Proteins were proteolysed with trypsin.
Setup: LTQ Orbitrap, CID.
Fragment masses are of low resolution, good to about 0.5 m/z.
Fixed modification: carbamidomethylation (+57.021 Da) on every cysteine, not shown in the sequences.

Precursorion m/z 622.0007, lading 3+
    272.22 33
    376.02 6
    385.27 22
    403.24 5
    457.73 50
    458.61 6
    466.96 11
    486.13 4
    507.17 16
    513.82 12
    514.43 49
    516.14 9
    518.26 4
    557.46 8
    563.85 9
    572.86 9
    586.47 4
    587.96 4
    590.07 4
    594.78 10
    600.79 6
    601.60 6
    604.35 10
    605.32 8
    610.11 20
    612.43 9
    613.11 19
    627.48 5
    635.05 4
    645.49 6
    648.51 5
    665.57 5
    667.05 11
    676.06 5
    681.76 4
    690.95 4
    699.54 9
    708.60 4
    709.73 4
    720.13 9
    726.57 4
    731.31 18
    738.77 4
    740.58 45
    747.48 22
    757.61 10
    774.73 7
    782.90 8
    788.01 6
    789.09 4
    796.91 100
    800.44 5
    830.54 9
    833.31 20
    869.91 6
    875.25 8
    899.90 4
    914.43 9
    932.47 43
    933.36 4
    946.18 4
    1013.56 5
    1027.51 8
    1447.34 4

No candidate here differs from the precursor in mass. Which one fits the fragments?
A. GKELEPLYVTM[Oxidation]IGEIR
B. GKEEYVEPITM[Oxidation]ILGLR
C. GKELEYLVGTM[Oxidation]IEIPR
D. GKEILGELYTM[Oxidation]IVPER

Answer: C (GKELEYLVGTM[Oxidation]IEIPR). Counting the matched b and y ions gives 3 for A, 4 for B, 16 for C and 1 for D.

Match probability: 0.99
Assignments:
mz,ion
272.22,y2
385.27,y3
514.43,y4
627.48,y5
875.25,y7
516.14,y9 2+
572.86,y10 2+
557.46,b5
720.13,b6
833.31,b7
676.06,b12 2+
740.58,b13 2+
796.91,b14 2+
1013.56,y9-H2O
507.17,y9-H2O 2+
563.85,y10-H2O 2+
645.49,y11-H2O 2+
667.05,b12-H2O 2+
731.31,b13-H2O 2+
788.01,b14-H2O 2+
457.73,b8-H2O 2+ or y8-H2O 2+
466.96,y8 2+ or b8 2+
914.43,b8-H2O or y8-H2O
932.47,y8 or b8